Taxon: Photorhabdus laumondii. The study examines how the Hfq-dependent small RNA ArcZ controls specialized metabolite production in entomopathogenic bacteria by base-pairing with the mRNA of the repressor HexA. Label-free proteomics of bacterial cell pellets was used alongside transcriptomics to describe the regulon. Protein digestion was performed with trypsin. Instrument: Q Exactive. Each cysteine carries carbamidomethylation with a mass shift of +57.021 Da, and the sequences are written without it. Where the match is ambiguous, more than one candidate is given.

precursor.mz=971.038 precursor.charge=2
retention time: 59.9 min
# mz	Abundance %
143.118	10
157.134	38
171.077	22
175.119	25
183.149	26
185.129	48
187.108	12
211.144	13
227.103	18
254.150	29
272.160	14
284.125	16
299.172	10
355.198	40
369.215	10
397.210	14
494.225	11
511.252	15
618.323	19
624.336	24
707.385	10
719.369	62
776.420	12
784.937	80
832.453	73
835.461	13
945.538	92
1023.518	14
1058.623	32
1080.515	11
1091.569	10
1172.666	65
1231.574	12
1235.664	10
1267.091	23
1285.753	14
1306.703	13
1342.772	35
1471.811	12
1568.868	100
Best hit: ALSTPEGLNIIITNETVR
Match confidence: almost certain
Could also be: -
Share of listed intensity explained: 80%
Fragment matches: 175.119 y1, 618.323 y5, 719.369 y6, 832.453 y7, 945.538 y8, 1058.623 y9, 1172.666 y10, 1285.753 y11, 1342.772 y12, 1471.811 y13, 1568.868 y14, 784.937 y14^2+, 835.461 y15^2+, 185.129 b2, 272.160 b3, 776.420 y14-NH3^2+, 254.150 b3-H2O, 355.198 b4-H2O, 157.134 a2, 227.103 internal-PE, 284.125 internal-PEG, 397.210 internal-PEGL, 511.252 internal-PEGLN, 624.336 internal-PEGLNI